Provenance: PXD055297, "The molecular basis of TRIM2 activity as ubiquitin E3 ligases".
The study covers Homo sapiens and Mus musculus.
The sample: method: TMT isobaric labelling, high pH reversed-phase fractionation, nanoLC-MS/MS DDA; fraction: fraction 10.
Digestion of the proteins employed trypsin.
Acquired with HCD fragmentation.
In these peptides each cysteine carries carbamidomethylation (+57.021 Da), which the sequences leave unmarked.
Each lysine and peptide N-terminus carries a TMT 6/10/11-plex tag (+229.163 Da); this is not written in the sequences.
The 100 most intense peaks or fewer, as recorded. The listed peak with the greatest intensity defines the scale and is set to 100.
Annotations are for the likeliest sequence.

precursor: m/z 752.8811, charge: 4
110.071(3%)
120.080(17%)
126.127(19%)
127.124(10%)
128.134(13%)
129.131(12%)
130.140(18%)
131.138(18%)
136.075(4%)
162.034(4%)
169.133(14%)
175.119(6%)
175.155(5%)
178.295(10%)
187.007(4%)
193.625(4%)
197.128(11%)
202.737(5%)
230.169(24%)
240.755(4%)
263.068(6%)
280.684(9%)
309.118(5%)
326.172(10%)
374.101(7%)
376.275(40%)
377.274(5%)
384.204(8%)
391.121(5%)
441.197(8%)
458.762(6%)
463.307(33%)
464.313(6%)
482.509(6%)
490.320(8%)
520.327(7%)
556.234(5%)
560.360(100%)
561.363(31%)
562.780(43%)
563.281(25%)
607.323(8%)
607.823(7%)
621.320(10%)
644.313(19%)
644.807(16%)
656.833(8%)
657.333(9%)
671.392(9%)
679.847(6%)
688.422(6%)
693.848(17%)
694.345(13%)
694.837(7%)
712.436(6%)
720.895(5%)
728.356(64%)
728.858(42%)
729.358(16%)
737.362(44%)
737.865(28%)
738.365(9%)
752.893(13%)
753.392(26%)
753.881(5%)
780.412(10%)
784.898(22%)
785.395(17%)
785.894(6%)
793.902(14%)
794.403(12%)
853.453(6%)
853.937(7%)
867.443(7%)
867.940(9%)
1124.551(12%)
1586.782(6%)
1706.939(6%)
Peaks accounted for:
560.360 y3
728.356 b10-18^2
737.362 b10^2
562.780 b7^2
728.858 b10-18^2 13C
376.275 y1
463.307 y2
561.363 y3 13C
737.865 b10^2 13C
563.281 b7^2 13C
230.169 tag ion
784.898 b11-18^2
644.313 b8^2
126.127 tag reporter
130.140 tag reporter
131.138 tag reporter
785.395 b11-18^2 13C
693.848 b9^2
120.080 imm(F)
729.358 b10-18^2 13C2
169.133 int(PV-28)
793.902 b11^2
128.134 tag reporter
694.345 b9^2 13C
1124.551 b7
794.403 b11^2 13C
129.131 tag reporter
197.128 int(PV)
127.124 tag reporter
326.172 int(PVE)
671.392 y4-17
738.365 b10^2 13C2
280.684 y3^2
867.940 b12^2 13C
441.197 int(PVED)
384.204 b4^2
867.443 b12^2
1586.782 b11
263.068 int(DM[Oxidation])
464.313 y2 13C
688.422 y4
785.894 b11-18^2 13C2
377.274 y1 13C
136.075 imm(Y)
110.071 imm(H)
Best match: HREDIEDYVSLFPVEDM[Oxidation]QPSK [near certain, 99%]
Modified residues: oxidation on M17
Elemental formula: C127[13C]8H208N30[15N]2O43S
Error: -1.7 ppm
Intensity explained: 78%
Bonds covered: 11 of 20
Precursor neutral mass: 3007.495 Da
Residues whose order the peaks leave open: H1-D4, I5-D7, P13-M17